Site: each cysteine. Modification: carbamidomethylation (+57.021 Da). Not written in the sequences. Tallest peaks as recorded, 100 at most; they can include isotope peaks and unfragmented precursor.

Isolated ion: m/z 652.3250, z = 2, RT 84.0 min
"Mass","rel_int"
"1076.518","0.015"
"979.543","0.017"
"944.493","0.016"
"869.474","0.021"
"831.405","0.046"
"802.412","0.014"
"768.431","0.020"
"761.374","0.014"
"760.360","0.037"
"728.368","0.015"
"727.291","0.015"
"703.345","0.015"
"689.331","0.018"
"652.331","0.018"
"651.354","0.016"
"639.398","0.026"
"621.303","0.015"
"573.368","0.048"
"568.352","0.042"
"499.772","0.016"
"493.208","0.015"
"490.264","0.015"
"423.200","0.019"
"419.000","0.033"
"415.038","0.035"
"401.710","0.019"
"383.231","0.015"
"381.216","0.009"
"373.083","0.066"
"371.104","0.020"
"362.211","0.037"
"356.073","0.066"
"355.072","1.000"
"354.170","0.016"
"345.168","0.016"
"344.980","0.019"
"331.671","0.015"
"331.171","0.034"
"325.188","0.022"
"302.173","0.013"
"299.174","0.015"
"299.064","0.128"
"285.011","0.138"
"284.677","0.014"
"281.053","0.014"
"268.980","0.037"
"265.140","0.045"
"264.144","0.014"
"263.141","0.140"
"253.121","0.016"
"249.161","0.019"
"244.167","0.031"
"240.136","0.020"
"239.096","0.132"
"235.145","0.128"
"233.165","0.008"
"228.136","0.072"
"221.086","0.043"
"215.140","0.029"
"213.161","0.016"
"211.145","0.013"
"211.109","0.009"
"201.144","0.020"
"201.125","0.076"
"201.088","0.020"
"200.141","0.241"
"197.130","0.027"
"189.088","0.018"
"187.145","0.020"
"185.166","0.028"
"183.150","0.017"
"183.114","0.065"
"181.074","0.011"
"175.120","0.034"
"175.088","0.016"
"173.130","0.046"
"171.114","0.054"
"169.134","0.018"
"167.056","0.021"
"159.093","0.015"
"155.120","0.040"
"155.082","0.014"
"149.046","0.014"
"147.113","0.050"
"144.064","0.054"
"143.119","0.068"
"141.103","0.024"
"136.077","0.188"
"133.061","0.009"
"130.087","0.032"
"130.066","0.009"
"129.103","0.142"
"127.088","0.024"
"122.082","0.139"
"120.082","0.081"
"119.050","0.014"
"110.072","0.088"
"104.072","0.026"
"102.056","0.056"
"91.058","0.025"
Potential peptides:
1) NIANYAFEYAK 0.90
Modified residues: none; Calculated mass: 1302.6245 Da; Mass error: +8.4 ppm; Backbone bonds with an ion: 5 of 10; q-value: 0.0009; Neutral mass: 1302.635 Da; Residues the ladder does not order: N1-I2, N4-Y5, A6-E8, Y9-A10
Assigned peaks: {"147.113": "y1", "381.216": "y3", "728.368": "y6", "1076.518": "y9", "228.136": "b2", "299.174": "b3", "129.103": "y1-H2O", "130.087": "y1-NH3", "201.125": "y2-NH3", "211.109": "b2-NH3", "200.141": "a2", "102.056": "immonium E", "120.082": "immonium F", "136.077": "immonium Y", "201.144": "a2 iso1"}

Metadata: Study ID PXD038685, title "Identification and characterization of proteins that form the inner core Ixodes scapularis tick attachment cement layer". The study's record names Ixodes scapularis and Oryctolagus cuniculus. The study identifies proteins forming the inner core layer of Ixodes scapularis attachment cement, aiming to find targets whose disruption would prevent tick feeding. Cement was isolated by laser-capture microdissection from cryosections of rabbit skin biopsies at sites where adult female ticks had been attached for 6 h or 24 h, and proteins were identified by LC-MS/MS, with unfed tick mouthparts used for comparison. Sample details: extract: urea protein extract, trypsin digest. Enzyme used for proteolysis: trypsin. The data come from Q Exactive HF.